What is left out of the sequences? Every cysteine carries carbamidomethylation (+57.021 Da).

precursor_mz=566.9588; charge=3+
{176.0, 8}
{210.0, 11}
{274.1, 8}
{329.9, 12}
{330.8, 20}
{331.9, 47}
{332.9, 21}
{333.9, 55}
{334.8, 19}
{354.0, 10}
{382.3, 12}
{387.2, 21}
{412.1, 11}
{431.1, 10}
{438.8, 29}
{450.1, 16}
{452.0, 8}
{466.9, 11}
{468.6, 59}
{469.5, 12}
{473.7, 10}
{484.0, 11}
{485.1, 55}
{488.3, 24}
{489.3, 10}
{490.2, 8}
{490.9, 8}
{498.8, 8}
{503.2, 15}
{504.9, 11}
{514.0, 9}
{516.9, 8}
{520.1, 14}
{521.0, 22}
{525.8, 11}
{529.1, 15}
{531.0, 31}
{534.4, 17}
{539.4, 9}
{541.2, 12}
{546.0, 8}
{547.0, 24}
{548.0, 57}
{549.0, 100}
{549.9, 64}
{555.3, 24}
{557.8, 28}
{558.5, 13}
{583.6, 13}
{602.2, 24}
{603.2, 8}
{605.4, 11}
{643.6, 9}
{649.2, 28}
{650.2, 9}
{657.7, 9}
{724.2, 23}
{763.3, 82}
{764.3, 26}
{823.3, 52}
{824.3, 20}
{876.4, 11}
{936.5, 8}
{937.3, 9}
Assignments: y2 +VR 274.1, y3 +L 387.2, y5 +DF 649.2, y6 +N 763.3, y6²⁺ 382.3, y7 +L 876.4, y7²⁺ 438.8, y8²⁺ +V 488.3, b5 724.2, b6 +V 823.3, b6²⁺ 412.1, b7²⁺ +L 468.6, b8²⁺ +N 525.8, b9²⁺ +D 583.6, y5 13C 650.2, y6 13C 764.3, b6 13C 824.3
Candidate peptides: {"WFFDQVLNDFLVR": 0.99}
Elemental formula: C83H115N19O20
Theoretical neutral mass: 1697.8566 Da
Matched intensity: 32%
Backbone bonds with an ion: 7 of 12
Stretches of unproven order: W1-Q5, V12-R13

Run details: Peptides were generated by digestion with trypsin. Method used for fragmentation: CID. Fragments were measured at unit resolution, so match them within 0.5 m/z.